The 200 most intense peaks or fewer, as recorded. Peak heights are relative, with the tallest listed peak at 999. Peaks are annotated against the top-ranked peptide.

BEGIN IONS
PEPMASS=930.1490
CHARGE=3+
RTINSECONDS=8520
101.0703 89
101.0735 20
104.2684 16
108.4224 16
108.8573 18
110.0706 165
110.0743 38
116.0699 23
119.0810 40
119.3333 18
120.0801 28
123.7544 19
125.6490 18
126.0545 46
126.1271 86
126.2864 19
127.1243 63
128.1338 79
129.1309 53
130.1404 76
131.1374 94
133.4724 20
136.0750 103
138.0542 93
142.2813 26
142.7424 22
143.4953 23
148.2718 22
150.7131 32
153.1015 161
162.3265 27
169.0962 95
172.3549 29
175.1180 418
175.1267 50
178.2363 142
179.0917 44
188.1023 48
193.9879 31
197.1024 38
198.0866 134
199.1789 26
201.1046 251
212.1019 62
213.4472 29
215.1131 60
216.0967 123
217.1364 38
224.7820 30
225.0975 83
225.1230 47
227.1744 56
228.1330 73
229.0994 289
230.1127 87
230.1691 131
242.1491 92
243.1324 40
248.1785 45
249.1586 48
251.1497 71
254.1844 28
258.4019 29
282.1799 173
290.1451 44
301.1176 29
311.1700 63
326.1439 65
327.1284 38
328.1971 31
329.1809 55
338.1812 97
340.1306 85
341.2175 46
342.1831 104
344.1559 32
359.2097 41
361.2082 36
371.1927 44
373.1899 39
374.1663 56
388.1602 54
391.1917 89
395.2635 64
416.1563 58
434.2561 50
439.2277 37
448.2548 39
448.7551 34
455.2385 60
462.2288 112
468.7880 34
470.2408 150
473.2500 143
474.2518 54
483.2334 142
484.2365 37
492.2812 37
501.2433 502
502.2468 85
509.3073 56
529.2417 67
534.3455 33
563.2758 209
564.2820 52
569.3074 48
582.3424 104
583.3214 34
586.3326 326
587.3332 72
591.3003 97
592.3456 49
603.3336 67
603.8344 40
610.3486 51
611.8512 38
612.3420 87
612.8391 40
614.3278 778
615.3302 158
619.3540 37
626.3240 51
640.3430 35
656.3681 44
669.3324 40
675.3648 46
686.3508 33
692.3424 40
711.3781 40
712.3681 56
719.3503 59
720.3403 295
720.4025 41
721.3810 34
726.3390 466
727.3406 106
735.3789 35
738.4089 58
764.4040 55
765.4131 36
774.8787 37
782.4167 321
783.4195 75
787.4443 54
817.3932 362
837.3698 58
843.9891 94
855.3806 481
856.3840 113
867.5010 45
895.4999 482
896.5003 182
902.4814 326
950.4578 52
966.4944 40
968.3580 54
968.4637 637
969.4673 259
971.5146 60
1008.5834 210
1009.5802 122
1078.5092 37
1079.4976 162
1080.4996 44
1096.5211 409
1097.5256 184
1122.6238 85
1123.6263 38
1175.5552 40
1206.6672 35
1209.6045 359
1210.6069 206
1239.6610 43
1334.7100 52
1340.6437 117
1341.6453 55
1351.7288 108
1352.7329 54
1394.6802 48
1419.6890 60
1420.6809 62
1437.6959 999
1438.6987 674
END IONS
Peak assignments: 1437.70: y12 | 614.33: b5 | 1438.70: y12 13C | 968.46: y8 | 501.24: b4 | 895.50: b8 | 855.38: y7 | 726.34: y6 | 175.12: y1 | 1096.52: y9 | 1209.60: y10 | 586.33: a5 | 782.42: b7 | 229.10: internal PM | 969.47: y8 13C | 201.10: internal PM-28 | 1008.58: b9 | 563.28: y5 | 1210.61: y10 13C | 1097.53: y9 13C | 896.50: b8 13C | 282.18: internal IPA | 110.07: imm(H) | 1079.50: y9-17 | 615.33: b5 13C | 470.24: internal QPML | 473.25: a4 | 483.23: b4-18 | 198.09: internal NT-18 | 216.10: internal NT | 1009.58: b9 13C | 1340.64: y11 | 856.38: y7 13C | 462.23: y4 | 1351.73: b12 | 727.34: y6 13C | 342.18: internal PML | 136.08: imm(Y) | 338.18: internal SHI | 169.10: internal PA | 131.14: tag reporter | 242.15: internal LQ | 391.19: y3 | 101.07: imm(Q) | 612.34: b11^2 | 230.11: internal TQ | 126.13: tag reporter | 502.25: b4 13C | 1122.62: b10 | 225.10: internal SH | 128.13: tag reporter | 130.14: tag reporter | 783.42: b7 13C | 228.13: internal LN | 587.33: a5 13C | 251.15: internal HI | 603.33: b11-18^2 | 326.14: internal NTQ-18 | 395.26: internal IPAL | 127.12: tag reporter | 311.17: internal LNT-18 | 212.10: internal TQ-18 | 1420.68: y12-17 | 1419.69: y12-18 | 719.35: y12^2 | 837.37: y7-18 | 374.17: y3-17 | 712.37: internal PMLQLE | 227.17: internal LL | 509.31: internal PALLN | 329.18: internal LNT | 1341.65: y11 13C | 764.40: b7-18 | 388.16: internal YSH | 1352.73: b12 13C | 474.25: a4 13C | 129.13: tag reporter | 564.28: y5 13C | 950.46: y8-18 | 1334.71: b12-17 | 610.35: internal PALLNT | 188.10: internal NT-28 | 249.16: a2 | 225.12: internal LE-18 | 341.22: internal LLN | 867.50: a8 | 290.15: y2 | 371.19: internal QLE | 1080.50: y9-17 13C | 711.38: b6 | 243.13: internal LE | 603.83: b11-18^2 13C | 612.84: b11^2 13C | 373.19: internal MLQ | 448.25: b8^2 | 1123.63: b10 13C | 197.10: internal SH-28 | 1078.51: y9-18 | 484.24: b4-18 13C | 765.41: b7-18 13C | 448.76: b8^2 13C | 583.32: internal PMLQL | 344.16: internal NTQ | 199.18: internal LL-28
Proposed peptide: LYSHIPALLNTQPMLQLEYTATDR, almost certain
Mods: none
Molecular formula: C125H198N32O38S
Share of listed intensity explained: 77%
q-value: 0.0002
Source protein: Fatty acid synthase (FASN, A0ABI7YDG3)
Position in protein: 1407-1430
Measured neutral mass: 2787.425 Da
Order not fixed by the main ion series: L1-H4

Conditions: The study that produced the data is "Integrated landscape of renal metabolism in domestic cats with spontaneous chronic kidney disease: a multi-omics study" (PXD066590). Source species: Felis catus. The sample: material: kidney cortex. The protein sample was treated with trypsin for digestion. Spectra from Orbitrap Fusion Lumos.